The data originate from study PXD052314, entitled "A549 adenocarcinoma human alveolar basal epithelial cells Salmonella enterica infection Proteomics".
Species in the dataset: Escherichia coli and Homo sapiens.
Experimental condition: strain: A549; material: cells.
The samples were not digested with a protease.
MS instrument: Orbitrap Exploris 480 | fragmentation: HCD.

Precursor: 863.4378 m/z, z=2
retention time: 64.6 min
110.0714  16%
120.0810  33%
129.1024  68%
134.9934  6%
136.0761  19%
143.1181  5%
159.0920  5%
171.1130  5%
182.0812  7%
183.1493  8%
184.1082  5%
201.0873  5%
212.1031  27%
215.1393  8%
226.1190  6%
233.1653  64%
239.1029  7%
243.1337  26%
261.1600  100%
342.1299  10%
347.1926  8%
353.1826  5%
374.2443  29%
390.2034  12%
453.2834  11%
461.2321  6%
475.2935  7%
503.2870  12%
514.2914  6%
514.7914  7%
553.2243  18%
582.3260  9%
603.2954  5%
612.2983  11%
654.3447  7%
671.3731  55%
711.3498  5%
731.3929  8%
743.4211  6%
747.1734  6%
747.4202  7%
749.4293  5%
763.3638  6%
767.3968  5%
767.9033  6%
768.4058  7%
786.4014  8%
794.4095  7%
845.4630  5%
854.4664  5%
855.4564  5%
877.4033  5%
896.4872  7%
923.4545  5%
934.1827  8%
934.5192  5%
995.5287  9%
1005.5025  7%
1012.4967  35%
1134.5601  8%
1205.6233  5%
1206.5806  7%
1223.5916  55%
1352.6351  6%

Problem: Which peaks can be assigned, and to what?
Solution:
120.0810 → immonium F
184.1082 → PN-CO internal
201.0873 → y2-H2O
212.1031 → PN internal
215.1393 → LE-CO internal
233.1653 → a2
243.1337 → LE internal
261.1600 → b2
342.1299 → PED internal
347.1926 → y3
374.2443 → b3
390.2034 → FLE internal
453.2834 → PLNK internal
461.2321 → y4
475.2935 → a4
503.2870 → b4
553.2243 → PNPED internal
582.3260 → b5-H2O
603.2954 → y11-H2O++
612.2983 → y11++
654.3447 → y6-NH3
671.3731 → y6
786.4014 → y7
794.4095 → b7-NH3
923.4545 → b8-NH3
1012.4967 → y9
1223.5916 → y11
1352.6351 → y12

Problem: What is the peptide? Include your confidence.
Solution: LFLEPNPEDPLNKEA
How sure: 0.99

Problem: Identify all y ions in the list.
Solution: y3, y4, y6, y7, y9, y11 and y12.